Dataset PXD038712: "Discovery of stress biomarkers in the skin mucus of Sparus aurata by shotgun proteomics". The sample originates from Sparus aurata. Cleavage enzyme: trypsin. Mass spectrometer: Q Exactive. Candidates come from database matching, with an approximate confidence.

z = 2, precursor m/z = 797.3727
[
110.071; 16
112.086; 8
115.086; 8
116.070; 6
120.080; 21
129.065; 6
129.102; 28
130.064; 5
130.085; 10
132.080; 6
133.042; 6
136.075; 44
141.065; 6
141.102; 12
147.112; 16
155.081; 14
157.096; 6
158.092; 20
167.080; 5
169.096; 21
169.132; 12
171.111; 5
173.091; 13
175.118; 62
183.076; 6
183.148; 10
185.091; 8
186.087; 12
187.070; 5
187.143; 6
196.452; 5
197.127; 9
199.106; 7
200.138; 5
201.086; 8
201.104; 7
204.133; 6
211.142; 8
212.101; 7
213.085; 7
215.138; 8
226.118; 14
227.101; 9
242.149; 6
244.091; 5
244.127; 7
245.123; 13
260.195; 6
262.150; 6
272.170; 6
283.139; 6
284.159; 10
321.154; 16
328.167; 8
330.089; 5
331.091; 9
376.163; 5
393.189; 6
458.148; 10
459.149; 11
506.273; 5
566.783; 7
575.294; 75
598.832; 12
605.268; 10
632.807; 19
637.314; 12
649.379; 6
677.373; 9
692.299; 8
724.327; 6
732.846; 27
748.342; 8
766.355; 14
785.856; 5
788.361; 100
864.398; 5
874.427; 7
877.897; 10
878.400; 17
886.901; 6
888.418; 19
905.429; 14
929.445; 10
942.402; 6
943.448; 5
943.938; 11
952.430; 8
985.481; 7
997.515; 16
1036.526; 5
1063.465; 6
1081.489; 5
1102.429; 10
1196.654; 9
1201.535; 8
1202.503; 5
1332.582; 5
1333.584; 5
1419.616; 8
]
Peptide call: EAEDNIREMLMSR 99%
Modifications: none; Formula: C63H108N20O24S2; Bond coverage: 10 of 12; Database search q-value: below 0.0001; Protein: Prefoldin subunit 1 (PFDN1, A0A671TU49); Precursor neutral mass: 1592.731 Da; Stretches of unproven order: N5-R7
What each peak is:
y1	175.118
y2	262.150
y3	393.189
y4	506.273
y5	637.314
y6	766.355
y9^2+	575.294
y10^2+	632.807
y12^2+	732.846
b2	201.086
b10	1201.535
b11	1332.582
b12	1419.616
y1-NH3	158.092
y2-NH3	245.123
y3-NH3	376.163
y6-H2O	748.342
y7-NH3	905.429
y9-NH3^2+	566.783
y12-NH3^2+	724.327
b2-H2O	183.076
a2	173.091
prec-H2O^2+	788.361
immonium R-NH3	112.086
b11 13C	1333.584